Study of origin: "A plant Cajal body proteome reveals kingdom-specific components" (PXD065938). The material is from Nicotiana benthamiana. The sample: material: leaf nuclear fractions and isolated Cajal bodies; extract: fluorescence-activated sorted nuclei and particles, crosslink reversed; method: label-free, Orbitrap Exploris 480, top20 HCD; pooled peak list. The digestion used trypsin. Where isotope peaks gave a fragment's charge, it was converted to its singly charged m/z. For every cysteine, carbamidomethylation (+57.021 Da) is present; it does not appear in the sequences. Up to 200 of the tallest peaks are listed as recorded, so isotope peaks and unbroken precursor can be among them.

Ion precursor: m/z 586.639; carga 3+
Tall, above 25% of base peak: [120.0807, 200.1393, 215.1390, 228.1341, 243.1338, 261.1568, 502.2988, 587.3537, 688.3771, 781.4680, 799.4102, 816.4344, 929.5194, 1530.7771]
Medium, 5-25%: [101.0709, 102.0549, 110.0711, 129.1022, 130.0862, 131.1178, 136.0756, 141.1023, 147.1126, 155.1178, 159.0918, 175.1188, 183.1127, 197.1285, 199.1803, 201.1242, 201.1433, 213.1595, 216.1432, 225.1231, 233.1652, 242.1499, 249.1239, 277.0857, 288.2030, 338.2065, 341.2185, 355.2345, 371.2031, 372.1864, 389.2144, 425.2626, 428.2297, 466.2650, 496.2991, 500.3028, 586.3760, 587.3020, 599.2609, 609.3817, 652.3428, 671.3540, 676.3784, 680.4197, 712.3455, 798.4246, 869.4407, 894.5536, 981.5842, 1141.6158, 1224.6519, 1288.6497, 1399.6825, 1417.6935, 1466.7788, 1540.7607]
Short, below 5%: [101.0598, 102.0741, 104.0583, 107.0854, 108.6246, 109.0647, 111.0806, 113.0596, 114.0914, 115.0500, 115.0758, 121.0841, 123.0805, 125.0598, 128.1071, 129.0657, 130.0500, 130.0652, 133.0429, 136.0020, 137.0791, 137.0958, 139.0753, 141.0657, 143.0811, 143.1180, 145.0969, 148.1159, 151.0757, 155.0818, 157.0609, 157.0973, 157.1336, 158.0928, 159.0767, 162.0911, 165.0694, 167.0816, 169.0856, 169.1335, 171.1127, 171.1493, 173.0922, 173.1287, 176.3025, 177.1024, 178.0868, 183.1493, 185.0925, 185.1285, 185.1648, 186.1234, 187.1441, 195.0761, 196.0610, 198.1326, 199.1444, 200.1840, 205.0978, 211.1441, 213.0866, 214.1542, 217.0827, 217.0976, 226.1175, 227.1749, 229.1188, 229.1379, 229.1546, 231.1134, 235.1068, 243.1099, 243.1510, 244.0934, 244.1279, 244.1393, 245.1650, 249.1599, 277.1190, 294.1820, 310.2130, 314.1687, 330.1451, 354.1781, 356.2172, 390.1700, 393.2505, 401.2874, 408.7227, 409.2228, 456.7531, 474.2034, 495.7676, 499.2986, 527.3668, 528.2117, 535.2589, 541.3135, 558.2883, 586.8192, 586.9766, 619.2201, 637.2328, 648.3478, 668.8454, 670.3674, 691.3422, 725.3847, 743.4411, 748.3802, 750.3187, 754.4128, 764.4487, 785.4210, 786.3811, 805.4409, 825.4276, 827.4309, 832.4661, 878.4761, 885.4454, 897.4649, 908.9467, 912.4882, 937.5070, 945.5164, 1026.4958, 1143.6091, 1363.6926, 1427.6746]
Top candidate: NIIEM[Oxidation]CSITALAHLR 99%
Elemental formula: C74H128N22O23S2
Fragment ions: 102.05 immonium E; 110.07 immonium H; 133.04 immonium C(cam); 158.09 y1-NH3; 175.12 y1; 200.14 a2; 201.14 a2+i; 228.13 b2; 229.14 b2+i; 288.20 y2; 338.21 internal-IIE-H2O; 341.22 b3; 356.22 internal-IIE; 390.17 internal-IEM[Oxidation]; 425.26 y3; 496.30 y4; 609.38 y5; 680.42 y6; 764.45 y7-NH3; 781.47 y7; 894.55 y8; 981.58 y9; 1141.62 y10; 1224.65 y11-CH4SO; 1288.65 y11; 1399.68 y12-H2O; 1417.69 y12; 1466.78 y13-CH4SO; 1530.78 y13